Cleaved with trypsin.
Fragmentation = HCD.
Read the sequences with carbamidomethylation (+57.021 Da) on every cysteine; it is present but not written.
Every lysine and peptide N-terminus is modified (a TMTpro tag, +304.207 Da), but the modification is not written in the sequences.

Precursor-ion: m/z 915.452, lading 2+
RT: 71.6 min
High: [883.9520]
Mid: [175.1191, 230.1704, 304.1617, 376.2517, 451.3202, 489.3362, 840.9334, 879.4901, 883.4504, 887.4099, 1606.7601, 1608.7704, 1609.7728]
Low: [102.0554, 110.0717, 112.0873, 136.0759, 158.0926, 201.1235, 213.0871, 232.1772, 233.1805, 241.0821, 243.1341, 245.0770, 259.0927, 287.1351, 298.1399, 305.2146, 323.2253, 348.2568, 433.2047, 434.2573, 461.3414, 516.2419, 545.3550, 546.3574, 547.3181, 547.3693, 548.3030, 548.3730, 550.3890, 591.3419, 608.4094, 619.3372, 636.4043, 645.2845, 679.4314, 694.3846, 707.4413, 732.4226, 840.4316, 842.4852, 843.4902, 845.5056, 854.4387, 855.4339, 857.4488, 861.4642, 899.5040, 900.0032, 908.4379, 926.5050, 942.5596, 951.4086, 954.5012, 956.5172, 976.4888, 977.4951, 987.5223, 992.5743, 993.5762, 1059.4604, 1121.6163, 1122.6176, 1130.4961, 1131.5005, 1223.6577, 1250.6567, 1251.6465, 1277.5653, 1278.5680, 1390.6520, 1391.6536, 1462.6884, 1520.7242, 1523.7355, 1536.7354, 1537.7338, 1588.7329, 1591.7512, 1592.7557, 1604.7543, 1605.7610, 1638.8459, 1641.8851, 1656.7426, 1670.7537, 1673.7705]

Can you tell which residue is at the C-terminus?
Arginine [R].

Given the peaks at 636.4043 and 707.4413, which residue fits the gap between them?
The separation is 71.0370, consistent with alanine (A) at residue mass 71.0371.

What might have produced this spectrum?
* ALFAGDIEEM[Oxidation]EER, very strong, 99%

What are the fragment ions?
* 102.0554 = immonium E
* 112.0873 = immonium R-17
* 158.0926 = y1-17
* 175.1191 = y1
* 287.1351 = y2-17
* 304.1617 = y2
* 305.2146 = tag ion
* 348.2568 = a1
* 376.2517 = b1
* 433.2047 = y3
* 461.3414 = a2
* 489.3362 = b2
* 516.2419 = y4-64
* 608.4094 = a3
* 636.4043 = b3
* 645.2845 = y5-64
* 707.4413 = b4
* 879.4901 = b6
* 883.4504 = prec-64(2+)
* 887.4099 = y7-64
* 951.4086 = y7
* 992.5743 = b7
* 993.5762 = b7 iso1
* 1059.4604 = y9-64
* 1121.6163 = b8
* 1122.6176 = b8 iso1
* 1130.4961 = y10-64
* 1131.5005 = y10-64 iso1
* 1250.6567 = b9
* 1277.5653 = y11-64
* 1278.5680 = y11-64 iso1
* 1390.6520 = y12-64

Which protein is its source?
Zinc phosphodiesterase ELAC protein 2 (ELAC2, Q9BQ52, Homo sapiens), residues 769 to 781.

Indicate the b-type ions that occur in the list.
b1, b2, b3, b4, b6, b7, b8 and b9.

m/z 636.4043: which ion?
The ion b3 accounts for m/z 636.4043: the first 3 residues (ALF), charge 1+.